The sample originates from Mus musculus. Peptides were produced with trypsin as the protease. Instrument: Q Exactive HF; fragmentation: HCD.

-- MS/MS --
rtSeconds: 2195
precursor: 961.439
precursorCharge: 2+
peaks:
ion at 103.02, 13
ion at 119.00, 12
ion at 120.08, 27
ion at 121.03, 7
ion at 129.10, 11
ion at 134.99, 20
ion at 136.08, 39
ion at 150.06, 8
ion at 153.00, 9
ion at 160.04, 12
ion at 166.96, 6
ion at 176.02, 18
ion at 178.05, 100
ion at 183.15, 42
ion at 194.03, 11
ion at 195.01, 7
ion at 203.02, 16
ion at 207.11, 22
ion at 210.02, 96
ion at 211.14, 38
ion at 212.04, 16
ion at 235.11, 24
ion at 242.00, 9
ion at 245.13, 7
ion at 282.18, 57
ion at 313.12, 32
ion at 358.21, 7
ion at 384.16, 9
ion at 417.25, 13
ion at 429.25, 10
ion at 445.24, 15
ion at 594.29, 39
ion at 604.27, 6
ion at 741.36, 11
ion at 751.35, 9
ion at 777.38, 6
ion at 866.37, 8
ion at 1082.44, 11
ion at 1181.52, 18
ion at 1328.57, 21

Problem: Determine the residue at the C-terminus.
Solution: M, that is, methionine.

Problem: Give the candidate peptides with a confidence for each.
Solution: LSC[Carbamidomethyl]KDFDSEVFPIAYM
Estimated probability: 99%

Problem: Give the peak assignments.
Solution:
ion	m/z
imm. F	120.08
imm. Y	136.08
y1	150.06
int. PIA	282.18
y2	313.12
int. FPI	358.21
y3	384.16
int. FPIA	429.25
int. PIAY	445.24
y5	594.29
b5	604.27
y6	741.36
b6	751.35
b7	866.37
b9	1082.44
b10	1181.52
b11	1328.57

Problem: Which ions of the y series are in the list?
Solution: y1, y2, y3, y5 and y6.

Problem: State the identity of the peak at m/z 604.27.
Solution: Assignment for m/z 604.27: b5, i.e. the first 5 residues (LSCKD), charge 1+.

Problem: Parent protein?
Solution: Immunoglobulin heavy variable V15-2 (Ighv15-2, A0A0A6YX72), residues 39 to 54.

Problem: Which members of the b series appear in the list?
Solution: b5, b6, b7, b9, b10 and b11.